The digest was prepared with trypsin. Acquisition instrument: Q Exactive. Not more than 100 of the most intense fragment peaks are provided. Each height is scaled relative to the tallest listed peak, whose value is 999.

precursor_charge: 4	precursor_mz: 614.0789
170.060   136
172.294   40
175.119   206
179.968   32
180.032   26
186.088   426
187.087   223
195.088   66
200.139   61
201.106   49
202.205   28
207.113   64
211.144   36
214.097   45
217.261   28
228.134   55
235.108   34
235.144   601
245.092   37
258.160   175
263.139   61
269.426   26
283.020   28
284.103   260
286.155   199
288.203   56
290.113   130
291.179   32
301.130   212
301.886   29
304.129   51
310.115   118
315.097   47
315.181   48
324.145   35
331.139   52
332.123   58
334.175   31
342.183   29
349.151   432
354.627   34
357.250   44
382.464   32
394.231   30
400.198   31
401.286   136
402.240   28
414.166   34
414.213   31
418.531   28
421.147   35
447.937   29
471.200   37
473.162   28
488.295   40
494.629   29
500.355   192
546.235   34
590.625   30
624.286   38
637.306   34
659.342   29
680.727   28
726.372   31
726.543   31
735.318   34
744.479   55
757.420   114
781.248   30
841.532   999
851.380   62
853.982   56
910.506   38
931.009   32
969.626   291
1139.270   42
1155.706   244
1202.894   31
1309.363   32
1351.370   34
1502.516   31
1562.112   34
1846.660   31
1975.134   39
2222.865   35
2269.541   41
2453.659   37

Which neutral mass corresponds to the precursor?
The expression (m/z − 1.00728) × 4 evaluates to 2452.286 Da.

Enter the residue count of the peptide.
It has 20 residues.

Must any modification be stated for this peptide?
Modifications to report: none.

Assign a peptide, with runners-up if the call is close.
NAYVWNLQDGHWKPMLVILR, 99%

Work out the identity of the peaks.
y1 175.12 | b2 186.09 | int GH 195.09 | int NL-CO 200.14 | int AY-CO 207.11 | int NL 228.13 | int AY 235.11 | int YV-CO 235.14 | int VW-CO 258.16 | int YV 263.14 | int VW 286.16 | y2 288.20 | int WN 301.13 | int DGH 310.12 | int WK 315.18 | int HW 324.15 | b3-H2O 331.14 | b3-NH3 332.12 | int AYV 334.18 | int PML 342.18 | b3 349.15 | int VWN 400.20 | y3 401.29 | int WNL 414.21 | y4 500.36 | y6 744.48 | y7 841.53 | y15 2+ 910.51 | y8 969.63 | y9 1155.71

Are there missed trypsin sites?
Zero missed sites.

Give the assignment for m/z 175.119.
For m/z 175.119, the assignment is y1: the last residue (R), charge 1+.

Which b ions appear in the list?
b2 and b3.

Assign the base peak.
m/z 841.532 is due to y7, that is, the last 7 residues (PMLVILR), charge 1+.